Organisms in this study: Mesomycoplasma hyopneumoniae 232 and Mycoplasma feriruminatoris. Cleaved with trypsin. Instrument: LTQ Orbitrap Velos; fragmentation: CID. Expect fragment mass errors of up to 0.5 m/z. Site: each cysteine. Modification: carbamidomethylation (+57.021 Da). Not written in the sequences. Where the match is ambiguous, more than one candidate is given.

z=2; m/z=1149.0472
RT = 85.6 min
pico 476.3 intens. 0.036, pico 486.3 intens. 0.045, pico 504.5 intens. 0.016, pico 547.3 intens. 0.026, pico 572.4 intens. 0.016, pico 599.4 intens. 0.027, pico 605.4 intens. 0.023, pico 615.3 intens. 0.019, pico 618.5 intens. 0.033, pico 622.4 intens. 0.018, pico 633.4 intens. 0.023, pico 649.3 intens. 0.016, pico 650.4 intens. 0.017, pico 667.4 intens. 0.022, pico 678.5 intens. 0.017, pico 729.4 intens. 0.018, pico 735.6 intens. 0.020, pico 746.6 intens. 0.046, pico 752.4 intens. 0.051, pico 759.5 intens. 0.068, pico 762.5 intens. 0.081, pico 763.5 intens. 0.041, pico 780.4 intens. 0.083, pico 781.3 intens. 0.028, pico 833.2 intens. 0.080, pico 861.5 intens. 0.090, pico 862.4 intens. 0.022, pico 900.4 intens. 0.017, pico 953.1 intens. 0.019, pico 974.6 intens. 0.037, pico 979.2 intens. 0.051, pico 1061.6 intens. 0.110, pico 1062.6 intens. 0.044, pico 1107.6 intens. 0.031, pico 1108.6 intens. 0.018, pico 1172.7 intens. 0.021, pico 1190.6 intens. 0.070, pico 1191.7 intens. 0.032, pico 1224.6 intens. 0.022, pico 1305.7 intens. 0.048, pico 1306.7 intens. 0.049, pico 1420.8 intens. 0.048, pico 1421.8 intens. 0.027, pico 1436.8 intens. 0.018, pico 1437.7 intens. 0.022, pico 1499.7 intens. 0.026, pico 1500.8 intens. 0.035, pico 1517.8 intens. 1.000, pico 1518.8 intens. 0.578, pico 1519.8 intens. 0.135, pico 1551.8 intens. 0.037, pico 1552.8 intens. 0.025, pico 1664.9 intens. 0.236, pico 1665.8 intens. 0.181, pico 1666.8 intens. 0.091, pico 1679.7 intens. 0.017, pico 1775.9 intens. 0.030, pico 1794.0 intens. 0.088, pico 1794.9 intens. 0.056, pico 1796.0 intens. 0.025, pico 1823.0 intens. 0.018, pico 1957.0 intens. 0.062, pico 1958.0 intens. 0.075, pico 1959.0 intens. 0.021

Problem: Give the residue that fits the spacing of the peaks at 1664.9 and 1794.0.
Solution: Peak-to-peak difference 129.1; matches glutamate (E), residue mass 129.0.

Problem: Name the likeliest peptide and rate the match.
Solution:
1) GLGIYEFPDDESIDQAATVEK - 99%

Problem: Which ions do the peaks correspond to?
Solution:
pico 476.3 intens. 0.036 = y4, pico 486.3 intens. 0.045 = b5-H2O, pico 504.5 intens. 0.016 = none, pico 547.3 intens. 0.026 = y5, pico 572.4 intens. 0.016 = none, pico 599.4 intens. 0.027 = none, pico 605.4 intens. 0.023 = a6, pico 615.3 intens. 0.019 = none, pico 618.5 intens. 0.033 = y6, pico 622.4 intens. 0.018 = none, pico 633.4 intens. 0.023 = b6, pico 649.3 intens. 0.016 = none, pico 650.4 intens. 0.017 = none, pico 667.4 intens. 0.022 = none, pico 678.5 intens. 0.017 = none, pico 729.4 intens. 0.018 = none, pico 735.6 intens. 0.020 = none, pico 746.6 intens. 0.046 = y7, pico 752.4 intens. 0.051 = a7, pico 759.5 intens. 0.068 = y14^2, pico 762.5 intens. 0.081 = b7-H2O, pico 763.5 intens. 0.041 = none, pico 780.4 intens. 0.083 = b7, pico 781.3 intens. 0.028 = b7 13C, pico 833.2 intens. 0.080 = y15^2, pico 861.5 intens. 0.090 = y8, pico 862.4 intens. 0.022 = y8 13C, pico 900.4 intens. 0.017 = none, pico 953.1 intens. 0.019 = none, pico 974.6 intens. 0.037 = none, pico 979.2 intens. 0.051 = y17^2, pico 1061.6 intens. 0.110 = y10, pico 1062.6 intens. 0.044 = y10 13C, pico 1107.6 intens. 0.031 = b10, pico 1108.6 intens. 0.018 = b10 13C, pico 1172.7 intens. 0.021 = y11-H2O, pico 1190.6 intens. 0.070 = y11, pico 1191.7 intens. 0.032 = y11 13C, pico 1224.6 intens. 0.022 = none, pico 1305.7 intens. 0.048 = none, pico 1306.7 intens. 0.049 = b12-NH3, pico 1420.8 intens. 0.048 = y13, pico 1421.8 intens. 0.027 = y13 13C, pico 1436.8 intens. 0.018 = b13, pico 1437.7 intens. 0.022 = none, pico 1499.7 intens. 0.026 = y14-H2O, pico 1500.8 intens. 0.035 = y14-NH3, pico 1517.8 intens. 1.000 = y14, pico 1518.8 intens. 0.578 = y14 13C, pico 1519.8 intens. 0.135 = none, pico 1551.8 intens. 0.037 = b14, pico 1552.8 intens. 0.025 = b14 13C, pico 1664.9 intens. 0.236 = y15, pico 1665.8 intens. 0.181 = y15 13C, pico 1666.8 intens. 0.091 = none, pico 1679.7 intens. 0.017 = b15, pico 1775.9 intens. 0.030 = y16-H2O, pico 1794.0 intens. 0.088 = y16, pico 1794.9 intens. 0.056 = y16 13C, pico 1796.0 intens. 0.025 = none, pico 1823.0 intens. 0.018 = none, pico 1957.0 intens. 0.062 = y17, pico 1958.0 intens. 0.075 = y17 13C, pico 1959.0 intens. 0.021 = none

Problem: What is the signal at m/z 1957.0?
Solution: m/z 1957.0 represents y17, namely the last 17 residues (YEFPDDESIDQAATVEK), charge 1+.

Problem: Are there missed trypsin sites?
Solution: It has none.